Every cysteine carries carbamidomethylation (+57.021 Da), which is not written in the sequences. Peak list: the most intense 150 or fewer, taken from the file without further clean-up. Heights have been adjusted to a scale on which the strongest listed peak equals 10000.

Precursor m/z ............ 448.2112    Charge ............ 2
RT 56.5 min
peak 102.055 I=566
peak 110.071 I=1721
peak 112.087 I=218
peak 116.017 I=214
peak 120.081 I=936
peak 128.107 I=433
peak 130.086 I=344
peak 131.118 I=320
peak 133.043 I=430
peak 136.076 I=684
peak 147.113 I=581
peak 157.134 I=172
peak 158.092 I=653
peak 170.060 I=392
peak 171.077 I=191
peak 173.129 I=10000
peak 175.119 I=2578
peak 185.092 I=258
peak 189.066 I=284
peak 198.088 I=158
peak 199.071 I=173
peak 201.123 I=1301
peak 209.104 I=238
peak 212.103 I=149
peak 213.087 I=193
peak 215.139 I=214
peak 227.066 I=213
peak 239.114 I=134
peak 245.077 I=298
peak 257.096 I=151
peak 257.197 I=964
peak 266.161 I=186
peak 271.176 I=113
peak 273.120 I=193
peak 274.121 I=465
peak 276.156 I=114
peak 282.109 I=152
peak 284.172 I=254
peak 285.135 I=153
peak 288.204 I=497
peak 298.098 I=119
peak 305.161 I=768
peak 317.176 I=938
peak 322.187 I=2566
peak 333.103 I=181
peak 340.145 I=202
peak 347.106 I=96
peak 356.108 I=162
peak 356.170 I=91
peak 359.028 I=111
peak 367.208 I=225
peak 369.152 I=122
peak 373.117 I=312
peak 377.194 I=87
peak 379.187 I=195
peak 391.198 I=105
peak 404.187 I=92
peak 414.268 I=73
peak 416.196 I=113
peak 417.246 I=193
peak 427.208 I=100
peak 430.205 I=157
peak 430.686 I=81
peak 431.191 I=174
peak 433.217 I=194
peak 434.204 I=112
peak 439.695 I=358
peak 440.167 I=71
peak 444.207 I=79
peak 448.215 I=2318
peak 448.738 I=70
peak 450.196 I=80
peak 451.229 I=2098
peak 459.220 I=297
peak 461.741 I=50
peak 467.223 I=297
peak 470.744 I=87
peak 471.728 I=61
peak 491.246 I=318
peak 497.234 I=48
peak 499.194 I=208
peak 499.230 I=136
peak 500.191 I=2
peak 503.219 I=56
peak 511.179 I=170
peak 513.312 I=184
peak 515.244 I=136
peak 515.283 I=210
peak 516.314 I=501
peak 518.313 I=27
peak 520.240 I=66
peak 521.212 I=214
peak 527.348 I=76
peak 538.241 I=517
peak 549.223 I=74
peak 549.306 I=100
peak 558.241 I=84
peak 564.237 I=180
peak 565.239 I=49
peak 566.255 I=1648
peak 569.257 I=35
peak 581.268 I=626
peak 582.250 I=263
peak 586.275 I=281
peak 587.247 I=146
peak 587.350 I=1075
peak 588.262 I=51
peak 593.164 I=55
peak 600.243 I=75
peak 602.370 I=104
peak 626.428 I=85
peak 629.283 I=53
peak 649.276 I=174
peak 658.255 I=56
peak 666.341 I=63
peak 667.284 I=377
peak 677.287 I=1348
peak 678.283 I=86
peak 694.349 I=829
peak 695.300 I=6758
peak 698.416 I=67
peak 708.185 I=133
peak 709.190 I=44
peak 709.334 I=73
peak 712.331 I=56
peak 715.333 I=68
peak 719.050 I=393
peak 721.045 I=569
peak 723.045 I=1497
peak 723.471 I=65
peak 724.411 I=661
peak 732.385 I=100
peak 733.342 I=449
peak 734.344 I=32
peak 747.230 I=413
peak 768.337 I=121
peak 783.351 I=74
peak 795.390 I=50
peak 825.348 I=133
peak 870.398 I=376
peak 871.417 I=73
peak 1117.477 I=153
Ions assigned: {"173.129": "a2", "695.300": "y5", "175.119": "y1", "322.187": "y2", "448.215": "precursor^2", "451.229": "y3", "566.255": "y4", "677.287": "y5-18", "201.123": "b2", "120.081": "imm. F", "305.161": "y2-17", "158.092": "y1-17", "102.055": "imm. E", "439.695": "precursor-17^2", "245.077": "internal ED", "112.087": "imm. R-17", "227.066": "internal ED-18", "433.217": "y3-18", "434.204": "y3-17"}
Assignment: SIEDEFR [secure]
Formula: C38H58N10O15; Explained intensity: 55%; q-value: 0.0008; Observed mass: 894.408 Da
Probable second peptide in the scan: QSWDTHAVELR/3 at m/z 447.89, with y2 288.204, y3 417.246, y4 516.314, y5 587.350, y6 724.411

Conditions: Sample details: organism: Cuerna striata; material: spermatostyles (pooled from several males); extract: SDS-PAGE gel slice, in-gel tryptic digest; fraction: gel slice 4. Digestion: trypsin. Instrument of acquisition: Orbitrap Fusion Lumos.